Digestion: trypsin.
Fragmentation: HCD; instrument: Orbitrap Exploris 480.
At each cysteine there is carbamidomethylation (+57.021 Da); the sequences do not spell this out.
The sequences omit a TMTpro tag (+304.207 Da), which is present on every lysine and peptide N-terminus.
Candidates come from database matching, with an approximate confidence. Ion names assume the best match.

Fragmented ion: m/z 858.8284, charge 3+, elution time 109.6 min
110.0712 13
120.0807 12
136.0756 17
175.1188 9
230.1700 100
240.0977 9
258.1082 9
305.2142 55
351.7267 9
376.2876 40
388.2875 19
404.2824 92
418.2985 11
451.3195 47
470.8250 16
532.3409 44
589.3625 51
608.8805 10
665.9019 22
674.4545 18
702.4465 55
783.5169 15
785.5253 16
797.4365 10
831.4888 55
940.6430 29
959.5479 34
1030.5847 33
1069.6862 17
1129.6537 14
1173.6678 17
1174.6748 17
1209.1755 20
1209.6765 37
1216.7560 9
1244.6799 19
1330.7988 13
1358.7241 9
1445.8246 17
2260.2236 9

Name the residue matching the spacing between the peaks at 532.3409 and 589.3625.
Gap of 57.0216 observed, consistent with residue mass 57.0215 for glycine (G).

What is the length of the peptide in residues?
Number of residues: 15.

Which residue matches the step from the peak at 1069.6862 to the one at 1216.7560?
Gap of 147.0698 observed, consistent with residue mass 147.0684 for phenylalanine (F).

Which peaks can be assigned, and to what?
immonium F 120.0807, internal EQ-H2O 240.0977, internal EQ 258.1082, whole tag 305.2142, a1 376.2876, b1 404.2824, y1 451.3195, y3^2+ 470.8250, b2 532.3409, b3 589.3625, y5^2+ 608.8805, y6^2+ 665.9019, a4 674.4545, b4 702.4465, b5 831.4888, y3 940.6430, b6 959.5479, b7 1030.5847, y4 1069.6862, b8 1129.6537, y5 1216.7560, b9 1244.6799, y6 1330.7988, b10 1358.7241, y7 1445.8246

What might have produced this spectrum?
VQGLEQAVDNFEGKK
P(correct): 99%

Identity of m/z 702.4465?
m/z 702.4465: b4, the first 4 residues (VQGL), charge 1+.

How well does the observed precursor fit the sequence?
Against the calculated m/z of 858.8284, the error is 0.0 ppm.

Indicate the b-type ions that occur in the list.
b1, b2, b3, b4, b5, b6, b7, b8, b9 and b10.